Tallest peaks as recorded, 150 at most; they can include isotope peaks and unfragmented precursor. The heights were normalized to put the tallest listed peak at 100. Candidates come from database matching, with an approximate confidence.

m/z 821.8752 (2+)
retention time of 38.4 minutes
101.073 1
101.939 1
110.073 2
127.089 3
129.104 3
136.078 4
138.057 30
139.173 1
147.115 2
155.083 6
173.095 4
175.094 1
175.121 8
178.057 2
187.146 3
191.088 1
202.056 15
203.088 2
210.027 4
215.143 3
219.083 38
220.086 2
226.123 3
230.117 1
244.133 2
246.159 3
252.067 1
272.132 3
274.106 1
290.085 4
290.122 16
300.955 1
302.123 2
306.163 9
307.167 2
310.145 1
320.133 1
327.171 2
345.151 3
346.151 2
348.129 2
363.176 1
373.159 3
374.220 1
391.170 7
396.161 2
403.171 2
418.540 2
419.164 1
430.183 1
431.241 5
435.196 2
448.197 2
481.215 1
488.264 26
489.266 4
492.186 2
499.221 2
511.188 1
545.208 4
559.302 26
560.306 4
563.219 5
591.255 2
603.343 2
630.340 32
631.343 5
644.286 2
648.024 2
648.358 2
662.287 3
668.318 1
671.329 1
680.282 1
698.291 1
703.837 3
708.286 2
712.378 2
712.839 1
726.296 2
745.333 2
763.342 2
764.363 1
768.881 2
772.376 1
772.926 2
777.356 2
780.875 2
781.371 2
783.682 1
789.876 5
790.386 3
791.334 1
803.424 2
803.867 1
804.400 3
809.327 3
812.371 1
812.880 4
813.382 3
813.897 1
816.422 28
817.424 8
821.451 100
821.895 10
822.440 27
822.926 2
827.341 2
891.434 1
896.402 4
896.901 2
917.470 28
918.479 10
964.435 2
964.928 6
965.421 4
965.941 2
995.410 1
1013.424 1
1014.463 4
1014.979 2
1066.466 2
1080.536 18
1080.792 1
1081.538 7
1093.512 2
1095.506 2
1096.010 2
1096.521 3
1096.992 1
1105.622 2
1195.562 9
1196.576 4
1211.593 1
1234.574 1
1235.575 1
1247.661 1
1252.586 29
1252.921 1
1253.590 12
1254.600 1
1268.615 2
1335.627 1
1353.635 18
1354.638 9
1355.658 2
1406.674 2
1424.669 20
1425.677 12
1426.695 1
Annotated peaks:
* 101.073 = imm(Q)
* 136.078 = imm(Y)
* 155.083 = b2-CH4SO
* 173.095 = int. AT
* 175.121 = y1
* 191.088 = a2
* 219.083 = b2
* 220.086 = b2 M+1
* 226.123 = b3-CH4SO
* 230.117 = int. ATG
* 246.159 = y2
* 274.106 = int. TGD
* 290.122 = b3
* 302.123 = int. M[Oxidation]AT-H2O
* 320.133 = int. M[Oxidation]AT
* 327.171 = b4-CH4SO
* 363.176 = a4
* 373.159 = b4-H2O
* 374.220 = y3
* 391.170 = b4
* 430.183 = b5-H2O
* 431.241 = y4
* 448.197 = b5
* 488.264 = y5
* 489.266 = y5 M+1
* 499.221 = b6-CH4SO
* 545.208 = b6-H2O
* 559.302 = y6
* 560.306 = y6 M+1
* 563.219 = b6
* 630.340 = y7
* 631.343 = y7 M+1
* 662.287 = b7-CH4SO
* 668.318 = y13-H2O++
* 703.837 = y14-H2O++
* 712.839 = y14++
* 777.356 = y15-H2O++
* 789.876 = precursor-CH4SO++
* 809.327 = b8-H2O
* 812.880 = precursor-H2O++
* 813.382 = precursor-H2O++ M+1
* 816.422 = y8
* 817.424 = y8 M+1
* 827.341 = b8
* 917.470 = y9
* 918.479 = y9 M+1
* 995.410 = b9-H2O
* 1013.424 = b9
* 1080.536 = y10
* 1081.538 = y10 M+1
* 1195.562 = y11
* 1234.574 = y12-H2O
* 1235.575 = y12-H2O M+1
* 1252.586 = y12
* 1253.590 = y12 M+1
* 1254.600 = y12 M+2
* 1335.627 = y13-H2O
* 1353.635 = y13
* 1354.638 = y13 M+1
* 1406.674 = y14-H2O
* 1424.669 = y14
* 1425.677 = y14 M+1
Matches:
#1 AM[Oxidation]ATGDYTWAAGGQAR: 99%
Error: +9.3 ppm | Backbone bonds with an ion: 14 of 15 | Stretches of unproven order: A1-M2

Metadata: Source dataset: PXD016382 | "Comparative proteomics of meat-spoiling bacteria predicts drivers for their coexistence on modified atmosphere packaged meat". Five meat-spoiling bacteria (Brochothrix thermosphacta and four lactic acid bacteria of the genera Carnobacterium and Leuconostoc) were grown in a meat simulation medium under constant aeration with air, 100% N2, 30% CO2/70% O2 or 30% CO2/70% N2. The study asks how oxygen and carbon dioxide reshape each species' proteome, using label-free quantitative proteomics of exponential-phase cells from triplicate cultures. Recorded for this sample: material: bacterial cells; medium: meat simulation medium; time: exponential growth phase. The digestion used trypsin. Spectra from Q Exactive HF-X, fragmentation method HCD.